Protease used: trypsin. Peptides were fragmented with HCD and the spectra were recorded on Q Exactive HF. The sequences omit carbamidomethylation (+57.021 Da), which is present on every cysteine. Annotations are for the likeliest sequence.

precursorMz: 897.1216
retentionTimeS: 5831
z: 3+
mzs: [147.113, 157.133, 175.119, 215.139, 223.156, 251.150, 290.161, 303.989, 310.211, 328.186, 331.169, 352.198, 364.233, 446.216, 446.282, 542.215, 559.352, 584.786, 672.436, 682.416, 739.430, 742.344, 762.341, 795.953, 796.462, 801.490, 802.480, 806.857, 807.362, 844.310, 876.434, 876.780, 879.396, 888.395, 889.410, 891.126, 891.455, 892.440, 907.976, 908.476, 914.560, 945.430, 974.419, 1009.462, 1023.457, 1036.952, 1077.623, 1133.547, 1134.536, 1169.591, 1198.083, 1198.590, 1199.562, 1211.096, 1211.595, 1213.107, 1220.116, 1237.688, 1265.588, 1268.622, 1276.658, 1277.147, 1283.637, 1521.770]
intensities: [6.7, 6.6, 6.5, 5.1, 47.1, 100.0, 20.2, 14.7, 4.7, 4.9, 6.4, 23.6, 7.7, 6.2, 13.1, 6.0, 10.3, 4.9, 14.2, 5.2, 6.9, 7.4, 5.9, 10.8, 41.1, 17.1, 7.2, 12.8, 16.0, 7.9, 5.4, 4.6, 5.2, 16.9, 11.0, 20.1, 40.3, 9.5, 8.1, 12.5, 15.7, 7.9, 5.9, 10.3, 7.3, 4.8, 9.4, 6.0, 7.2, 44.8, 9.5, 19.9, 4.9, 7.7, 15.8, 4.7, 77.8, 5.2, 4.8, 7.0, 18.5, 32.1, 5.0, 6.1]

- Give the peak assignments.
  175.119: y_1 +R | 559.352: y_5 | 672.436: y_6 +I | 801.490: y_7 +E | 914.560: y_8 +L | 1077.623: y_9 +Y | 1521.770: y_13 | 1169.591: y_20^2 | 1220.116: y_21^2 +T | 1276.658: y_22^2 +L | 251.150: b_2 +HL | 352.198: b_3 +T | 584.786: b_10^2 | 742.344: b_13^2 +GEE | 806.857: b_14^2 +E | 888.395: b_15^2 +Y | 1009.462: b_17^2 +LE | 1211.096: y_21-18^2 | 1211.595: y_21-17^2 | 879.396: b_15-18^2 | 1198.590: b_21-18^2 | 223.156: a_2 | 891.126: prec-18^3 | 891.455: prec-17^3 | 215.139: internal LT | 807.362: b_14^2+i

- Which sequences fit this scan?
  HLTPTGREFEGEEEYLEILGITR
Confidence: secure, 99%

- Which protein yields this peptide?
  Limbic system associated membrane protein (LSAMP, A0A3Q1MYV4), residues 167 to 189.

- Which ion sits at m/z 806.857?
  m/z 806.857 is due to b_14^2, that is, the first 14 residues (HLTPTGREFEGEEE), charge 2+.